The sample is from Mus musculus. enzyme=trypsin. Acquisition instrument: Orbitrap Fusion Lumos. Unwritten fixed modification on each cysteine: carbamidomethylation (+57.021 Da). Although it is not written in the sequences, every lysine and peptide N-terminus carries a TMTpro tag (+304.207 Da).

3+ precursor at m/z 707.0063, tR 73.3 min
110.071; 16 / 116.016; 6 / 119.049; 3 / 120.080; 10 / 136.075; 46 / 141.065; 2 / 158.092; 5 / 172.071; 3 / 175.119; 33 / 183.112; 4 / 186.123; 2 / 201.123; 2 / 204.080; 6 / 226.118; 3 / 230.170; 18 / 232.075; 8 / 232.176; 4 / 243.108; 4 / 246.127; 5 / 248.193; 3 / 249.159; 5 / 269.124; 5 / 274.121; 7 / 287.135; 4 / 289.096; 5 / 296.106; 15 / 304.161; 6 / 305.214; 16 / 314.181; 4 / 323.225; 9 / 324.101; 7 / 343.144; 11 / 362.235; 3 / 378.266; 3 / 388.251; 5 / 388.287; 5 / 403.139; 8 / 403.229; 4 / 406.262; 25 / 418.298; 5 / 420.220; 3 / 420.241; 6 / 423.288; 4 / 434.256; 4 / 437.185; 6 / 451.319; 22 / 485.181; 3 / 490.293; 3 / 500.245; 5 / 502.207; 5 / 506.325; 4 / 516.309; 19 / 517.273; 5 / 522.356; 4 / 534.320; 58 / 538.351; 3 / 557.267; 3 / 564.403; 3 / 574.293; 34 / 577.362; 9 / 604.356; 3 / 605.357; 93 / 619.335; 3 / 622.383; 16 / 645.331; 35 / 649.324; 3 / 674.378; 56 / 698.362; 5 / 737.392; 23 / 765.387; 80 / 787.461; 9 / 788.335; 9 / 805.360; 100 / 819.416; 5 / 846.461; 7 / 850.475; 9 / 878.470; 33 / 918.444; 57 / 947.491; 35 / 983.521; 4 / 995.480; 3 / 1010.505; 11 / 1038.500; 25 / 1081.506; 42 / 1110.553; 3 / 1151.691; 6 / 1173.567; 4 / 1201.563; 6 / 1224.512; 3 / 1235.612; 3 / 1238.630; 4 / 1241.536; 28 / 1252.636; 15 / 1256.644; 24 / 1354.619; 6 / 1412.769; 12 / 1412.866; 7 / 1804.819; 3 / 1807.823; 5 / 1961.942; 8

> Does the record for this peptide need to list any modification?
Nope.

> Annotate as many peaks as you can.
136.075 is immonium Y | 158.092 is y1-NH3 | 172.071 is internal-GN | 175.119 is y1 | 204.080 is internal-AC-CO | 232.075 is internal-AC | 243.108 is internal-AGN | 246.127 is internal-CL-CO | 274.121 is internal-CL | 287.135 is y2-NH3 | 289.096 is internal-CAG | 296.106 is internal-CY-CO | 304.161 is y2 | 305.214 is cleaved tag | 324.101 is internal-CY | 378.266 is a1 | 403.139 is internal-CAGN | 403.229 is y3 | 406.262 is b1 | 437.185 is internal-LCY | 500.245 is y4-NH3 | 506.325 is a2 | 516.309 is b2-H2O | 517.273 is y4 | 534.320 is b2 | 557.267 is y5-NH3 | 574.293 is y5 | 577.362 is a3 | 605.357 is b3 | 645.331 is y6 | 737.392 is a4 | 765.387 is b4 | 788.335 is y7-NH3 | 805.360 is y7 | 850.475 is a5 | 878.470 is b5 | 918.444 is y8 | 1010.505 is a6 | 1038.500 is b6 | 1081.506 is y9 | 1173.567 is a7 | 1201.563 is b7 | 1224.512 is y10-NH3 | 1241.536 is y10 | 1354.619 is y11

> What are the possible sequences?
TQACLCYICAGNVER
Posterior probability: 99%